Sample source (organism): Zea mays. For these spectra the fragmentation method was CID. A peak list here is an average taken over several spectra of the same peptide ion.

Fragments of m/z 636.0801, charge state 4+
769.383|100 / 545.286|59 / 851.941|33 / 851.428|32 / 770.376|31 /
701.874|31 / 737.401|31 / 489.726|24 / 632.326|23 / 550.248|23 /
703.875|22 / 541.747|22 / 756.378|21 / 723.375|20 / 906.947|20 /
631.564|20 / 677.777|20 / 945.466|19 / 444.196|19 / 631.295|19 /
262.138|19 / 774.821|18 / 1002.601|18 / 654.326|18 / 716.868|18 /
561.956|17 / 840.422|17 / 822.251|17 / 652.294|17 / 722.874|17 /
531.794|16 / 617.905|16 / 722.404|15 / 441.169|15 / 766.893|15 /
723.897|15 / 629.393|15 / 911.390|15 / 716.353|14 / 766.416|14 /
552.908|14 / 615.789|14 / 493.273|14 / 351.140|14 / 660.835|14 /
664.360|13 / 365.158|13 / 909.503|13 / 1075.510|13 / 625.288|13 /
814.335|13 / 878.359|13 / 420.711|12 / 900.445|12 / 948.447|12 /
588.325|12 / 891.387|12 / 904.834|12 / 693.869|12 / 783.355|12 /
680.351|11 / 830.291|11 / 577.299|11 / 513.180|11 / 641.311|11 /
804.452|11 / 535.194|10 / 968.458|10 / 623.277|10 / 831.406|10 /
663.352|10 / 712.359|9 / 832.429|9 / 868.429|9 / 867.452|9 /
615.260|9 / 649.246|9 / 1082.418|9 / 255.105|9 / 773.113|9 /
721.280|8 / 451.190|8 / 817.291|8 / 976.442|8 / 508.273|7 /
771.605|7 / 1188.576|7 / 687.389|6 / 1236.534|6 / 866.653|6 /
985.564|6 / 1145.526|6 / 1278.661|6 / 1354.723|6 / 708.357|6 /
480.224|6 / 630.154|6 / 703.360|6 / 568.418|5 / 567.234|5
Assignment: EKPLEELHIVVDAGNGAGGFFVDK
Confidence: probable
Theoretical neutral mass: 2540.2911 Da
Explained intensity: 30%
Stretches of unproven order: E1-L7, H8-I9, V10-D12, G14-G16, G19-F20, F21-V22, D23-K24
Matched peaks: 262.14 (y2), 420.71 (y8^2), 493.27 (int ELHI), 508.27 (y4), 545.29 (b9^2), 631.56 (precursor-H2O^4), 701.87 (b12^2), 708.36 (b6-H2O), 712.36 (y6), 737.40 (b13^2), 769.38 (y7), 770.38 (y7 iso1), 840.42 (y8), 851.43 (b16^2), 851.94 (y17^2), 906.95 (b18-NH3^2), 1236.53 (y13-H2O)